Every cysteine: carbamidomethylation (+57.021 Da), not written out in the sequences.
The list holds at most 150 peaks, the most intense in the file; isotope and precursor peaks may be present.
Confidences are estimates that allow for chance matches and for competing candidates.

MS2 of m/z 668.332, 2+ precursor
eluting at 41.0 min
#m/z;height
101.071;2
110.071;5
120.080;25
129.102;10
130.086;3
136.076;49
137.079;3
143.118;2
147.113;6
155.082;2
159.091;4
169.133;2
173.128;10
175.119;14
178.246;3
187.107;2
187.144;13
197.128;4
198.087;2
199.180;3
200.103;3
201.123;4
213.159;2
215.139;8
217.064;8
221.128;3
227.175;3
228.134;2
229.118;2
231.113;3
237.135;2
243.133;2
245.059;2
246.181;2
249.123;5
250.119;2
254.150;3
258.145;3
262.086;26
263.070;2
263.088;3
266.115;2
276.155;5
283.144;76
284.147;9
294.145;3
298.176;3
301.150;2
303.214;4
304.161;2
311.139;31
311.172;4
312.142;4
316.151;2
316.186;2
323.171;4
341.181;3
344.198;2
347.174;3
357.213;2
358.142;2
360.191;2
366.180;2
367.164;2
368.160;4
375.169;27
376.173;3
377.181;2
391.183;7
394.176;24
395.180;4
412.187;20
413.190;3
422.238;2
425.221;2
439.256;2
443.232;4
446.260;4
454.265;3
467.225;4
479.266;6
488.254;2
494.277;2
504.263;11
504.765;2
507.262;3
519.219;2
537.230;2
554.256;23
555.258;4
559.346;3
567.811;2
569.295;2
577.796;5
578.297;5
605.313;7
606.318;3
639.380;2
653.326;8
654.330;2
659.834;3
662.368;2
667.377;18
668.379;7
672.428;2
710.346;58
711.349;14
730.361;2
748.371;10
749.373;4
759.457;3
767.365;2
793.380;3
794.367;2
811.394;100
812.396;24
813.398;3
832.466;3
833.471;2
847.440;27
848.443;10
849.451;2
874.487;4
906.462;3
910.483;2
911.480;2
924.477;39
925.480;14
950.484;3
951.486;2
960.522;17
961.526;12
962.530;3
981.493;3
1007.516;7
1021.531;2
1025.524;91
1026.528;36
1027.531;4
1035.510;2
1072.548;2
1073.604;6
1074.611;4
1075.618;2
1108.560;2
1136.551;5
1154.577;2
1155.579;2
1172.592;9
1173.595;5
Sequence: YFTLTGVSYER
Conf.: 99%
Modified residues: none | Chemical formula: C62H90N14O19 | Explained intensity: 65% | Bond coverage: 10 of 10 | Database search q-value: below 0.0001
Fragment matches:
175.12 y1
304.16 y2
467.23 y3
554.26 y4
653.33 y5
710.35 y6
811.39 y7
924.48 y8
1025.52 y9
1172.59 y10
311.14 b2
412.19 b3
537.23 y4-NH3
793.38 y7-H2O
794.37 y7-NH3
906.46 y8-H2O
1007.52 y9-H2O
504.26 y9-H2O(2+)
1154.58 y10-H2O
577.80 y10-H2O(2+)
394.18 b3-H2O
507.26 b4-H2O
283.14 a2
187.11 int(VS)
187.14 int(TL-CO)
197.13 int(TL-H2O)
215.14 int(TL)
221.13 int(FT-CO)
231.11 int(FT-H2O)
249.12 int(FT)
258.15 int(TGV)
298.18 int(TLT-H2O)
316.19 int(TLT)
120.08 imm(F)
136.08 imm(Y)
137.08 imm(Y) isotope
284.15 a2 isotope
312.14 b2 isotope
395.18 b3-H2O isotope
413.19 b3 isotope
504.77 y9-H2O(2+) isotope
555.26 y4 isotope
578.30 y10-H2O(2+) isotope
654.33 y5 isotope
711.35 y6 isotope
812.40 y7 isotope
813.40 y7 2nd isotope
925.48 y8 isotope
1026.53 y9 isotope
1027.53 y9 2nd isotope
1155.58 y10-H2O isotope
1173.60 y10 isotope

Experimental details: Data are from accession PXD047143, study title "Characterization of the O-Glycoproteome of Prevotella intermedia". Organism of origin: Prevotella intermedia ATCC 25611 = DSM 20706. Experimental condition: strain: ATCC 25611. The sample was digested using trypsin. Acquired on Orbitrap Fusion Lumos.